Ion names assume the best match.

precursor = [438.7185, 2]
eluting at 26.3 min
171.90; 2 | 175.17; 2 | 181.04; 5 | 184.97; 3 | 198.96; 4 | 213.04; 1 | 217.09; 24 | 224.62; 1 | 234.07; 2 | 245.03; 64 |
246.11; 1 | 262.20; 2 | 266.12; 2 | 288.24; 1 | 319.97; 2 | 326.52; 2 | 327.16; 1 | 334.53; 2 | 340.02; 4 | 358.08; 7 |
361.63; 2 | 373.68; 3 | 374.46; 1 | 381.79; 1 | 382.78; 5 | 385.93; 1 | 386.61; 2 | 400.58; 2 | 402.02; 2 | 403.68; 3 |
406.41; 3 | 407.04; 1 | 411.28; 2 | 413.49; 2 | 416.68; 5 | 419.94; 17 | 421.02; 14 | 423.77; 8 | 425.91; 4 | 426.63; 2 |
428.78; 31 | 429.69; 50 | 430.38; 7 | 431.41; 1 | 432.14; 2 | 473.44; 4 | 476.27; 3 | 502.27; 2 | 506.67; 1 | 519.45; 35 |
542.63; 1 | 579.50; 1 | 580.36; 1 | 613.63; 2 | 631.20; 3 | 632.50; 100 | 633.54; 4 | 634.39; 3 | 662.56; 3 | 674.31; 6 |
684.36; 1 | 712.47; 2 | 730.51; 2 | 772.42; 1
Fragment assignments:
- a2, 217.09
- b2, 245.03
- b3, 358.08
- p-H2O^2, 429.69
- y5, 519.45
- b6, 631.20
- y6, 632.50
- y6 13C, 633.54
Assignment: DEIDSAVK (leaning, 65%)

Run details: The sample derives from Homo sapiens. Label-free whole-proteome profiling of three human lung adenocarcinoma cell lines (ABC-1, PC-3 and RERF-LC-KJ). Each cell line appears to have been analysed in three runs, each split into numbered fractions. Conditions of this sample: strain: PC-3; material: cells; health: lung adenocarcinoma. Peptides were generated by digestion with trypsin. Spectra were recorded on LTQ Orbitrap using CID fragmentation. Expect fragment mass errors of up to 0.5 m/z.